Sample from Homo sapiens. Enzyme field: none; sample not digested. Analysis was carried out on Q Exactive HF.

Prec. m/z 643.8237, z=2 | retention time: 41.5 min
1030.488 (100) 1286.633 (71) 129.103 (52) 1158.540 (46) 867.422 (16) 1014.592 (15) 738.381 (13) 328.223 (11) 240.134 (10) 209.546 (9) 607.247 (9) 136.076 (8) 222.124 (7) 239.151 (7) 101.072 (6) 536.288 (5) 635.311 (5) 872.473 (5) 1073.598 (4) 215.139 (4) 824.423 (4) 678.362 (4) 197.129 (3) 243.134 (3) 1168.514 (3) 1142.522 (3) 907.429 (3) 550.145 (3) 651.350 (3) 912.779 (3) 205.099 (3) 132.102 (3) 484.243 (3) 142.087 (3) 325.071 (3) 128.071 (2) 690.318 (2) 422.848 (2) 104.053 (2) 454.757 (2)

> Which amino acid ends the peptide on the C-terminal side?
Tyrosine, Y.

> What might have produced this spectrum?
KQYESARIEY
Probability correct: 99%

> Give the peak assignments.
651.350 = y5 | 738.381 = y6 | 867.422 = y7 | 1030.488 = y8 | 1158.540 = y9 | 239.151 = b2-H2O | 240.134 = b2-NH3 | 690.318 = b6-NH3 | 635.311 = precursor-NH3²⁺ | 1286.633 = precursor | 215.139 = internal IE-CO | 243.134 = internal IE | 101.072 = imm. Q | 136.076 = imm. Y

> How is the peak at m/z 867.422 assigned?
At m/z 867.422: y7, corresponding to the last 7 residues (ESARIEY), charge 1+.

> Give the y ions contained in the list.
y5, y6, y7, y8 and y9.